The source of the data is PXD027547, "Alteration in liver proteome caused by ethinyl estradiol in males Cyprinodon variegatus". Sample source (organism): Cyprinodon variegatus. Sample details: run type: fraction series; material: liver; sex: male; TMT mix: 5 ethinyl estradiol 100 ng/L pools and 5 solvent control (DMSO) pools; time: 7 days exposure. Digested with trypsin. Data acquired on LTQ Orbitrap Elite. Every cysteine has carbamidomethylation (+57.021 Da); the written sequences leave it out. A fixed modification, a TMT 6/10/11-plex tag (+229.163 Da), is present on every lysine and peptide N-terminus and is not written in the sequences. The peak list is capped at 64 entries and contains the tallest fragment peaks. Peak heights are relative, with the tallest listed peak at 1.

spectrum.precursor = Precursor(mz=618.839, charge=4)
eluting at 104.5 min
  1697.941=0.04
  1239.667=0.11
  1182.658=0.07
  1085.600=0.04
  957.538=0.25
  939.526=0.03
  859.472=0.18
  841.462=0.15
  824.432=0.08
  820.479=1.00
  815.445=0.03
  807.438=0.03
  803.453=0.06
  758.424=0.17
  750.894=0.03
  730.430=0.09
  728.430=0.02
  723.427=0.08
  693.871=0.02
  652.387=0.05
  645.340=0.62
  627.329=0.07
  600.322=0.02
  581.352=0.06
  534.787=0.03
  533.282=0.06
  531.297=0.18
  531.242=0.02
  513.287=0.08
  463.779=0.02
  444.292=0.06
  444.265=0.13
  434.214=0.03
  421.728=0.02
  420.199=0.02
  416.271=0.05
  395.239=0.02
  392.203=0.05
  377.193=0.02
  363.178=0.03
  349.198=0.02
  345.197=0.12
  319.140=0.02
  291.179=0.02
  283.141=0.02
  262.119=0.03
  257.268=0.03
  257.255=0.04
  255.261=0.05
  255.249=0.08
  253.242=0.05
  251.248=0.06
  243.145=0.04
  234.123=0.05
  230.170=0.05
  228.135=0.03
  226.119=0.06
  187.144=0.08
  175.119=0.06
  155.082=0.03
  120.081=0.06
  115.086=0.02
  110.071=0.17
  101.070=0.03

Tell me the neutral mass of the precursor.
2471.327 Da, calculated as (m/z − 1.00728) × 4.

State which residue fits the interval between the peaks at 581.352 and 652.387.
The difference is 71.035, which corresponds to alanine (A), residue mass 71.037.

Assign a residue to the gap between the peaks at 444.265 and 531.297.
The gap equals 87.032 and corresponds to serine (S), which has a residue mass of 87.032.

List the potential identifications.
DVSNLTINFGPQHPAAHGVLR
Match confidence: almost certain
Not ruled out: none found

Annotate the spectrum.
101.070 [immonium Q], 110.071 [immonium H], 120.081 [immonium F], 155.082 [int(GP)], 175.119 [y1], 226.119 [int(PQ)], 228.135 [int(NL)], 230.170 [cleaved tag], 234.123 [int(NF-CO)], 262.119 [int(NF)], 283.141 [int(GPQ)], 291.179 [y5(2+)], 319.140 [int(NFG)], 345.197 [b1], 363.178 [int(PQH)], 377.193 [int(HPAA)], 416.271 [a2], 420.199 [int(GPQH)], 434.214 [int(QHPA)], 444.265 [b2], 444.292 [y4], 513.287 [b3-H2O], 531.297 [b3], 533.282 [int(PAAHGV)], 534.787 [y10-NH3(2+)], 581.352 [y5], 627.329 [b4-H2O], 645.340 [b4], 652.387 [y6], 693.871 [y13(2+)], 723.427 [y7], 730.430 [a5], 750.894 [y14(2+)], 758.424 [b5], 803.453 [y8-NH3], 807.438 [y15(2+)], 820.479 [y8], 841.462 [b6-H2O], 859.472 [b6], 957.538 [y9], 1085.600 [y10], 1182.658 [y11], 1239.667 [y12]

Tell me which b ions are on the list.
b1, b2, b3, b4, b5 and b6.

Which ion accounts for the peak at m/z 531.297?
For m/z 531.297, the assignment is b3: the first 3 residues (DVS), charge 1+.

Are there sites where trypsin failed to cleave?
No missed sites.

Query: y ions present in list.
y1, y4, y5, y6, y7, y8, y9, y10, y11, y12, y13, y14 and y15.